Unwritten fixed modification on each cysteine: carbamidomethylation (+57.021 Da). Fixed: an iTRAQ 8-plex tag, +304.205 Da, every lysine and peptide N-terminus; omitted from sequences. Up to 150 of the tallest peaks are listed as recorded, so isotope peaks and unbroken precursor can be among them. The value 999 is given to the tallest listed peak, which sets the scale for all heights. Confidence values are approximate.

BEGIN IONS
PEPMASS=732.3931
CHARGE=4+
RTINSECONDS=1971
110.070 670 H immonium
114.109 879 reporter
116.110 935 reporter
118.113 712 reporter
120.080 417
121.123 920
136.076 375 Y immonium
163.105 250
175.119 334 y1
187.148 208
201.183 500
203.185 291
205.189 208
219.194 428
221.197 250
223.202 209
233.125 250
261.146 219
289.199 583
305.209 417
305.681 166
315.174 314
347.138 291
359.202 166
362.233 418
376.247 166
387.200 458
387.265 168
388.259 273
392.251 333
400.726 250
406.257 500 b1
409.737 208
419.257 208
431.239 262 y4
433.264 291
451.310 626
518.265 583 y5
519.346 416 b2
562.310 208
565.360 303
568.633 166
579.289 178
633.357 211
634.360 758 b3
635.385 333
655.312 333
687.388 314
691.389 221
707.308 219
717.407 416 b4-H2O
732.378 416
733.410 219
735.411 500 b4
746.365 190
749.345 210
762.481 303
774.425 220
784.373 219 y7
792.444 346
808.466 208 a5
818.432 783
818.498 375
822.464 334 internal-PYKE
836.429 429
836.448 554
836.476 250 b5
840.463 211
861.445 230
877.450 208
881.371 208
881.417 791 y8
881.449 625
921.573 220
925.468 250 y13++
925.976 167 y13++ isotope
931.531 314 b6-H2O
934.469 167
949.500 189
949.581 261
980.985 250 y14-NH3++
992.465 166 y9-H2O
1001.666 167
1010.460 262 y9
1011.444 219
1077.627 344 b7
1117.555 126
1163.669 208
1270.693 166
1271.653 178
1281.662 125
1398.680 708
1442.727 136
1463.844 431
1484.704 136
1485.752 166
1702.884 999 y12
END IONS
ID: TLDTTLQFPYKEPEHSAGQR
Est. probability: 0.99
Modifications: only the fixed ones | Formula: C116[13C]14H204N34[15N]2O40 | Mass error: -0.4 ppm | Matched intensity: 36% | Bond coverage: 13 of 19 | Protein's organism: Felis catus

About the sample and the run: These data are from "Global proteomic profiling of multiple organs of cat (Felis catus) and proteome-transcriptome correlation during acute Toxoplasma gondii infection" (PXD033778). The sample is from Felis catus. Recorded for this sample: time: 7 days post-infection. Proteolysis was carried out with trypsin. The peptides were measured on TripleTOF 5600.